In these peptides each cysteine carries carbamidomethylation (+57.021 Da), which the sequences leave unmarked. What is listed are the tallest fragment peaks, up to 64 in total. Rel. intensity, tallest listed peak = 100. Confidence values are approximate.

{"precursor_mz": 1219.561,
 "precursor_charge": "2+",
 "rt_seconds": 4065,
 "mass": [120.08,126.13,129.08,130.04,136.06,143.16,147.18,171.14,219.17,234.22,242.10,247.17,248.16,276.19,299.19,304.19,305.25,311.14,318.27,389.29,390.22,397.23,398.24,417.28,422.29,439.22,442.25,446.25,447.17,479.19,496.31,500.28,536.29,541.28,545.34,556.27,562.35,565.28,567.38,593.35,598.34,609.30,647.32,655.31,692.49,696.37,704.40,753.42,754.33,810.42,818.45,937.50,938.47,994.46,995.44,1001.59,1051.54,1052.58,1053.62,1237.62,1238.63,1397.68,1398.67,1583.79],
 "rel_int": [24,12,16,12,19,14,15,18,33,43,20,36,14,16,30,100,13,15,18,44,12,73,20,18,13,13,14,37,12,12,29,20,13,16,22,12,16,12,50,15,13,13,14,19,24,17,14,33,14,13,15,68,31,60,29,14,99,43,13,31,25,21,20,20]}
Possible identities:
  VFGLQFYGECWGGPSGEAVYSK 99%
PTMs: only the fixed ones; Elemental formula: C113H156N26O33S; Calculated mass: 2437.1049 Da; Intensity explained: 69%; Bonds covered: 18 of 21; Source protein: VWFA domain-containing protein (A0A913XZF9); Location: 94-115; Precursor neutral mass: 2437.107 Da
Ion assignments:
304.19: b3
1051.54: y11
397.23: y3
937.50: y9
994.46: y10
567.38: y5
389.29: a4
234.22: y2
1052.58: y11 13C
247.17: b2
753.42: y7
219.17: a2
1237.62: y12
938.47: y9 13C
496.31: y4
995.44: y10 13C
1238.63: y12 13C
120.08: Imm-F
692.49: b6
545.34: b5
1397.68: y13
1583.79: y15
398.24: y3 13C
1398.67: y13 13C
136.06: Imm-Y
417.28: b4
696.37: y6
129.08: y1-18
276.19: a3
147.18: y1
754.33: y7 13C
479.19: y4-17

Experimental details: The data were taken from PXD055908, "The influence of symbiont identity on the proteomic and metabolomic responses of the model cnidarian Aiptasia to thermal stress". The sample originates from Exaiptasia diaphana. Experimental condition: material: host tissue fraction (symbionts removed). The digesting enzyme was trypsin. Fragmentation was carried out by HCD, with Orbitrap Fusion Lumos as the instrument. Expect fragment mass errors of up to 0.5 m/z.